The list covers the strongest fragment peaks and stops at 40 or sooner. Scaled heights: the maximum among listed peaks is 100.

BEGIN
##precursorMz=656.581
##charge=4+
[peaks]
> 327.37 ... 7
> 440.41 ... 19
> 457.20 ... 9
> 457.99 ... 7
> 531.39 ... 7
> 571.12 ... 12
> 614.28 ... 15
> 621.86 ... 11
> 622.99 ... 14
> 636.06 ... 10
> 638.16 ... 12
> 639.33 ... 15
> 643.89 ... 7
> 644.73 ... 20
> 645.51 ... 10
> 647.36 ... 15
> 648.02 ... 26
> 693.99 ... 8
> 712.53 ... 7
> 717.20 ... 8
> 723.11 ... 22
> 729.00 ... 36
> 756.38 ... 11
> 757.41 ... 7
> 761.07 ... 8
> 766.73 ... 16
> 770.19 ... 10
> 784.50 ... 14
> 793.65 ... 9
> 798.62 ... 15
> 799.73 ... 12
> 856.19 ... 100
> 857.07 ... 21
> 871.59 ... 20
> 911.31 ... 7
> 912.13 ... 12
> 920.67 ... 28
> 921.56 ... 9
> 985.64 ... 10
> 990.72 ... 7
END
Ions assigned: 531.39 (y5), 712.53 (y13²⁺), 770.19 (y14²⁺), 798.62 (y15²⁺), 856.19 (y16²⁺), 571.12 (y16³⁺), 920.67 (y17²⁺), 614.28 (y17³⁺), 729.00 (y20³⁺), 327.37 (b3), 440.41 (b4), 784.50 (b7), 990.72 (b18²⁺)
Shortlist:
- KVVISQEEN[Deamidated]GDDIDHDALLAEAIK, probability 0.80

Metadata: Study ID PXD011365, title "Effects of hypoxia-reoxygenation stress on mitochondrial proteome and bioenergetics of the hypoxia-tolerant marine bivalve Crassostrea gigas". Source organism: Magallana gigas. Sample conditions: material: gill mitochondria; extract: phosphoprotein-enriched mitochondrial proteins. Protease used: trypsin. MS2 resolution: low (0.5 m/z tolerance).